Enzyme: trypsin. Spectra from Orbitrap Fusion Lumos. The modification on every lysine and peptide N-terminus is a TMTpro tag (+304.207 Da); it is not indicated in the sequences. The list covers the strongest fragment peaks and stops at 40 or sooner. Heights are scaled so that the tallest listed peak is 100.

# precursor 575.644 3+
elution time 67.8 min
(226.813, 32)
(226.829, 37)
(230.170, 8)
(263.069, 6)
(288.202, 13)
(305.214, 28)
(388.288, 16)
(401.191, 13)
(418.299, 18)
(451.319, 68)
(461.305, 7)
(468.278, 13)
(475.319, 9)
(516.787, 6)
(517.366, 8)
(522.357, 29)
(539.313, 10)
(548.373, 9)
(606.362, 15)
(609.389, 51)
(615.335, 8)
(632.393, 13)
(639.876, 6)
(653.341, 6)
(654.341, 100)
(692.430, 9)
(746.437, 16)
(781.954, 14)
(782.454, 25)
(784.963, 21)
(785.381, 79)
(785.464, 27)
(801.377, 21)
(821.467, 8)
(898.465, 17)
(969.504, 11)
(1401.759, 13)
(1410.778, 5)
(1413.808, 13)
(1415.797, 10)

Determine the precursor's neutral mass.
It comes to 1723.910 Da, via (m/z − 1.00728) × 3.

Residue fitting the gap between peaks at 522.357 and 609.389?
The difference is 87.032, which corresponds to serine (S), residue mass 87.032.

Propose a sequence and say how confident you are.
YADMLAM[Oxidation]SAK (very strong, 99%)

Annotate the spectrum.
- 451.319: y1
- 522.357: y2
- 609.389: y3
- 468.278: b1
- 539.313: b2
- 654.341: b3
- 785.381: b4
- 898.465: b5
- 969.504: b6
- 692.430: y4-CH4SO
- 305.214: cleaved tag

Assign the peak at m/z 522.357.
m/z 522.357 represents y2, namely the last 2 residues (AK), charge 1+.